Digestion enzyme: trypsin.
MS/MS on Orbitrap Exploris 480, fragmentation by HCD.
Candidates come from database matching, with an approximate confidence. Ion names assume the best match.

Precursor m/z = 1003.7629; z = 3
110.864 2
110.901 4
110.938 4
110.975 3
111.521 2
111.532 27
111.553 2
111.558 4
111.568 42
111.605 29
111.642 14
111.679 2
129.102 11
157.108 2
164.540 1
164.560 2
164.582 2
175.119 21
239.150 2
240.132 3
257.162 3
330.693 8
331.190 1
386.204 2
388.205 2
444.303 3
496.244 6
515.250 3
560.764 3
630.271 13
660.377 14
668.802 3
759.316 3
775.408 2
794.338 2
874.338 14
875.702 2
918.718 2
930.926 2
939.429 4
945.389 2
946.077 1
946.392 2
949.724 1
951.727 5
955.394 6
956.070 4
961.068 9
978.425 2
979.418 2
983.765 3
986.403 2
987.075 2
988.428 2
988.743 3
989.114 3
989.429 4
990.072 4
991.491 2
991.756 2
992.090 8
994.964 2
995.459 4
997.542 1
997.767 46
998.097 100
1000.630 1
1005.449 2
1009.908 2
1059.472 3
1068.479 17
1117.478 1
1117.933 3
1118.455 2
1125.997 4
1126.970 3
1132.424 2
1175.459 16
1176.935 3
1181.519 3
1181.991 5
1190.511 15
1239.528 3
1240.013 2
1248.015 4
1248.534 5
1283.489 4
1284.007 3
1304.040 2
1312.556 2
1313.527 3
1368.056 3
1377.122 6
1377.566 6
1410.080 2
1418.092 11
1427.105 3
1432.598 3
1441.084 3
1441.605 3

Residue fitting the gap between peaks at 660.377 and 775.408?
The residue matching the gap of 115.031 is aspartate (D), residue mass 115.027.

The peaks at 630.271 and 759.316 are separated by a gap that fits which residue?
The match is glutamate (E): gap 129.045, residue mass 129.043.

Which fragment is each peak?
y1 +R 175.12; y3 +LR 444.30; y5 +SE 660.38; y5²⁺ 330.69; y6 +D 775.41; y6²⁺ 388.21; y8 +SE 991.49; y8²⁺ 496.24; y9²⁺ +E 560.76; y11²⁺ +SE 668.80; y15²⁺ 939.43; y17²⁺ +EE 1068.48; y18²⁺ +D 1126.00; y19²⁺ +E 1190.51; y20²⁺ +D 1248.02; y21²⁺ +E 1312.56; y23²⁺ +QE 1441.08; y23³⁺ 961.07; b2 +KQ 257.16; b3 +E 386.20; b4 +E 515.25; b5 +D 630.27; b6 +E 759.32; b7 +D 874.34; b9 +EE 1132.42; b15²⁺ 945.39; b16²⁺ +E 1009.91; b18²⁺ +SE 1117.93; b19²⁺ +D 1175.46; b21²⁺ +SE 1283.49; b23²⁺ +LR 1418.09; y1-H2O 157.11; y15-NH3²⁺ 930.93; y16-H2O²⁺ 994.96; y16-NH3²⁺ 995.46; y17-H2O²⁺ 1059.47; y18-NH3²⁺ 1117.48; y19-H2O²⁺ 1181.52; y19-NH3²⁺ 1181.99; y20-NH3²⁺ 1239.53; y21-NH3²⁺ 1304.04; y22-H2O²⁺ 1368.06; y23-NH3²⁺ 1432.60; b2-H2O 239.15; b2-NH3 240.13; precursor-H2O³⁺ 997.77; precursor-NH3³⁺ 998.10

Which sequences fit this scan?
{"KQEEDEDEEQQRESEESEDSELRR": "high"}